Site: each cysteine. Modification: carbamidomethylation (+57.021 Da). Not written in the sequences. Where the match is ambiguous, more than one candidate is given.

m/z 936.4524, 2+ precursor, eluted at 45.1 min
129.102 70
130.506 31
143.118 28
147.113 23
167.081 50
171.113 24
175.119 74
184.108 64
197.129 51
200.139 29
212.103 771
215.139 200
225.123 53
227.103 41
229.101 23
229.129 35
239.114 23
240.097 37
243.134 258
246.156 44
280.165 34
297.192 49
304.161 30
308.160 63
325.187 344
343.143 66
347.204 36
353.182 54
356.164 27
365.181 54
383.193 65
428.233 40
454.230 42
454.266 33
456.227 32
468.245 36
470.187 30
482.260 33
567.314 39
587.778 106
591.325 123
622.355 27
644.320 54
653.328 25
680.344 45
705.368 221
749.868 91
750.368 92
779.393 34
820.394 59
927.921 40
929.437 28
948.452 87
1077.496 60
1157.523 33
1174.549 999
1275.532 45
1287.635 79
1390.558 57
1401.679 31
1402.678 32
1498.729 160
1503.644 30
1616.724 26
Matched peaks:
* 175.119 = y1 +R
* 246.156 = y2 +A
* 347.204 = y3 +T
* 591.325 = y5 +PF
* 705.368 = y6 +N
* 820.394 = y7 +D
* 948.452 = y8 +Q
* 1077.496 = y9 +E
* 1174.549 = y10 +P
* 587.778 = y10²⁺
* 1287.635 = y11 +L
* 644.320 = y11²⁺
* 1401.679 = y12 +N
* 1498.729 = y13 +P
* 749.868 = y13²⁺
* 243.134 = b2 +EL
* 229.129 = y2-NH3
* 1157.523 = y10-NH3
* 225.123 = b2-H2O
* 356.164 = b3-H2O
* 680.344 = b6-H2O
* 215.139 = a2
* 184.108 = internal PN-CO
* 212.103 = internal PN
* 227.103 = internal PE
* 229.101 = internal MP
* 325.187 = internal PNL
* 343.143 = internal MPN
* 454.230 = internal NLPE
* 456.227 = internal LMPN
* 468.245 = internal LPEQ
* 470.187 = internal PEQD
* 750.368 = y13²⁺+i
* 1402.678 = y12+i
Ranked matches:
#1 ELMPNLPEQDNPFTAR, probability 99%
Monoisotopic mass: 1870.8883 Da | Precursor error: +1.0 ppm | Intensity explained: 79% | Bond coverage: 13 of 15 | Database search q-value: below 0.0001 | Protein's organism: Aliivibrio salmonicida | Order taken from the database: E1-L2, P12-F13

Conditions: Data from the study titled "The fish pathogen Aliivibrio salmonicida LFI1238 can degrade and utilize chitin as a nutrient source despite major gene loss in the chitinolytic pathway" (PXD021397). The sample under study is from Aliivibrio salmonicida LFI1238. The sample: strain: LFI1238; medium: minimal medium with 1% beta-chitin as sole carbon source; time: mid-exponential phase. Peptides were generated by digestion with trypsin. Fragment spectra were generated by HCD and measured on Q Exactive.